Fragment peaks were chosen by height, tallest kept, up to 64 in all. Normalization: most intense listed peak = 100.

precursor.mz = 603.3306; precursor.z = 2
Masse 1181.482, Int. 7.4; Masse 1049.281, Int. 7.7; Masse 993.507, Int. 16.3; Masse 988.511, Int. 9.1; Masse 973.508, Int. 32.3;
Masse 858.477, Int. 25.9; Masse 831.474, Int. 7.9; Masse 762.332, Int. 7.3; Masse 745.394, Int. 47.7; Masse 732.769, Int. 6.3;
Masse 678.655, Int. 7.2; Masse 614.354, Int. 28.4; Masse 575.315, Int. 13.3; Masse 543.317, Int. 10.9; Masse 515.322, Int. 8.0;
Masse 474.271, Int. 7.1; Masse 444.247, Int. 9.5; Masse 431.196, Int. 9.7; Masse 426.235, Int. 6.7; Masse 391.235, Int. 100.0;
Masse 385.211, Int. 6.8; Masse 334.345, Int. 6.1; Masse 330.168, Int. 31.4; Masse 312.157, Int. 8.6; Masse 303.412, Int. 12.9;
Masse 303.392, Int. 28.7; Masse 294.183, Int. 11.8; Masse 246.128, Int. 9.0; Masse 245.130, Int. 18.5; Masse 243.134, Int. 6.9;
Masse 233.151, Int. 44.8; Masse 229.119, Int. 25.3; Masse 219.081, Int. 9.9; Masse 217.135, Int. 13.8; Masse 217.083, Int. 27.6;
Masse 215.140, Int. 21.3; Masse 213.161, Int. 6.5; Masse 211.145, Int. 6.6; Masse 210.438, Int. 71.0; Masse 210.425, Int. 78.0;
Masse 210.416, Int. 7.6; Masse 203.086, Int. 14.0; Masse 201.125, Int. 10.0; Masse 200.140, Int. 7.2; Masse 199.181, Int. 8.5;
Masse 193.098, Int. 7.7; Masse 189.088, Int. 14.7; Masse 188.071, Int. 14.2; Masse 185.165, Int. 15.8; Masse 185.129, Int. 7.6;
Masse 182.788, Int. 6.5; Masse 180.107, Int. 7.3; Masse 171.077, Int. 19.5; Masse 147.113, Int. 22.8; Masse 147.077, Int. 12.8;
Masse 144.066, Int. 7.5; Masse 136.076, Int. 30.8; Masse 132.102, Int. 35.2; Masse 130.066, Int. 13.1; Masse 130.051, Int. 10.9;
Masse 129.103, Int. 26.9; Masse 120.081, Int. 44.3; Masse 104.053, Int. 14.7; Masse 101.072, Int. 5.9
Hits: {"KTDVVAMLDTL": 0.99}
Modified residues: none; Error: +7.7 ppm; Intensity explained: 28%; Bond coverage: 7 of 10; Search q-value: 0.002; Protein match: Glycine cleavage system P protein (Gldc, Q9VH09); Residues: 46-56; Protein's organism: Drosophila melanogaster; Precursor neutral mass: 1204.647 Da; Stretches of unproven order: K1-V4
Ions assigned:
Masse 1181.482, Int. 7.4 "?"; Masse 1049.281, Int. 7.7 "?"; Masse 993.507, Int. 16.3 "?"; Masse 988.511, Int. 9.1 "?"; Masse 973.508, Int. 32.3 "b9";
Masse 858.477, Int. 25.9 "b8"; Masse 831.474, Int. 7.9 "?"; Masse 762.332, Int. 7.3 "?"; Masse 745.394, Int. 47.7 "b7"; Masse 732.769, Int. 6.3 "?";
Masse 678.655, Int. 7.2 "?"; Masse 614.354, Int. 28.4 "b6"; Masse 575.315, Int. 13.3 "?"; Masse 543.317, Int. 10.9 "b5"; Masse 515.322, Int. 8.0 "a5";
Masse 474.271, Int. 7.1 "?"; Masse 444.247, Int. 9.5 "b4"; Masse 431.196, Int. 9.7 "internal AMLD"; Masse 426.235, Int. 6.7 "b4-H2O"; Masse 391.235, Int. 100.0 "?";
Masse 385.211, Int. 6.8 "internal DVVA"; Masse 334.345, Int. 6.1 "?"; Masse 330.168, Int. 31.4 "y3-H2O"; Masse 312.157, Int. 8.6 "?"; Masse 303.412, Int. 12.9 "?";
Masse 303.392, Int. 28.7 "?"; Masse 294.183, Int. 11.8 "?"; Masse 246.128, Int. 9.0 "?"; Masse 245.130, Int. 18.5 "?"; Masse 243.134, Int. 6.9 "?";
Masse 233.151, Int. 44.8 "y2"; Masse 229.119, Int. 25.3 "?"; Masse 219.081, Int. 9.9 "?"; Masse 217.135, Int. 13.8 "?"; Masse 217.083, Int. 27.6 "?";
Masse 215.140, Int. 21.3 "y2-H2O"; Masse 213.161, Int. 6.5 "?"; Masse 211.145, Int. 6.6 "?"; Masse 210.438, Int. 71.0 "?"; Masse 210.425, Int. 78.0 "?";
Masse 210.416, Int. 7.6 "?"; Masse 203.086, Int. 14.0 "?"; Masse 201.125, Int. 10.0 "?"; Masse 200.140, Int. 7.2 "?"; Masse 199.181, Int. 8.5 "?";
Masse 193.098, Int. 7.7 "?"; Masse 189.088, Int. 14.7 "?"; Masse 188.071, Int. 14.2 "?"; Masse 185.165, Int. 15.8 "?"; Masse 185.129, Int. 7.6 "?";
Masse 182.788, Int. 6.5 "?"; Masse 180.107, Int. 7.3 "?"; Masse 171.077, Int. 19.5 "?"; Masse 147.113, Int. 22.8 "?"; Masse 147.077, Int. 12.8 "?";
Masse 144.066, Int. 7.5 "?"; Masse 136.076, Int. 30.8 "?"; Masse 132.102, Int. 35.2 "y1"; Masse 130.066, Int. 13.1 "?"; Masse 130.051, Int. 10.9 "?";
Masse 129.103, Int. 26.9 "?"; Masse 120.081, Int. 44.3 "?"; Masse 104.053, Int. 14.7 "imm M"; Masse 101.072, Int. 5.9 "?"

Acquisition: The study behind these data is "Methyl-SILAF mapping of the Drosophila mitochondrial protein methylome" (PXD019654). Source organism: Drosophila melanogaster. Enzyme used for proteolysis: trypsin. Fragmentation mode: HCD.